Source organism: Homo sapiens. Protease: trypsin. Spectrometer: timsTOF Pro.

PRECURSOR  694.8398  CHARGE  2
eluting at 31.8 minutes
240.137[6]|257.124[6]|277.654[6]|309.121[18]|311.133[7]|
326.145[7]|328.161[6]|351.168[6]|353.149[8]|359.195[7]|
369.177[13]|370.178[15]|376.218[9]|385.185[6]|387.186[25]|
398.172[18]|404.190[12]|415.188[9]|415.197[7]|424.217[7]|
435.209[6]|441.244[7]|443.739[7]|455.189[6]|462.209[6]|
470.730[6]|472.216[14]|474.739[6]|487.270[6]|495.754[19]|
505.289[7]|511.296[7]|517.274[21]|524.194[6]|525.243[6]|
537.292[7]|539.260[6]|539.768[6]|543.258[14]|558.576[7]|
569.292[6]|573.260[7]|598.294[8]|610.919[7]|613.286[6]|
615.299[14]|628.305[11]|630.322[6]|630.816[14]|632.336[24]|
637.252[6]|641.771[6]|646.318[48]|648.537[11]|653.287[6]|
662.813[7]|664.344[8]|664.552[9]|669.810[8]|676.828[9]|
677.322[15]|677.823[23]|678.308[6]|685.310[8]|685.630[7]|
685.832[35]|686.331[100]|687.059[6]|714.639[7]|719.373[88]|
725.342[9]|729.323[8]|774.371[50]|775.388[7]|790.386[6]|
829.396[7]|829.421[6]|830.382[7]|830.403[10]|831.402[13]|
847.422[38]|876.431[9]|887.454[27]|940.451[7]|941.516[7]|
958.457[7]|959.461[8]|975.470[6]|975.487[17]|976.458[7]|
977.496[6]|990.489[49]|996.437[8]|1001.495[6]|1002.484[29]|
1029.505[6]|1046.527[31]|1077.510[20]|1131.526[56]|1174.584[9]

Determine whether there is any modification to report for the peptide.
No, none.

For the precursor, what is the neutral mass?
1387.665 Da, calculated as (m/z − 1.00728) × 2.

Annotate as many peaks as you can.
240.137 [b2-H2O], 359.195 [a3], 369.177 [b3-H2O], 387.186 [b3], 404.190 [y3], 517.274 [y4], 615.299 [b5], 628.305 [y5-H2O], 630.322 [y10^2+], 646.318 [y5], 685.832 [precursor-H2O^2+], 686.331 [precursor-NH3^2+], 725.342 [b6-H2O], 774.371 [y6], 887.454 [y7], 1002.484 [y8], 1131.526 [y9]

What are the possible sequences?
EKEDLQELNDR [confident, 99%]

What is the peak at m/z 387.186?
m/z 387.186 is b3: the first 3 residues (EKE), charge 1+.

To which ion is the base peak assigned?
The ion observed at m/z 686.331 is precursor-NH3^2+. It represents the whole peptide after loss of ammonia.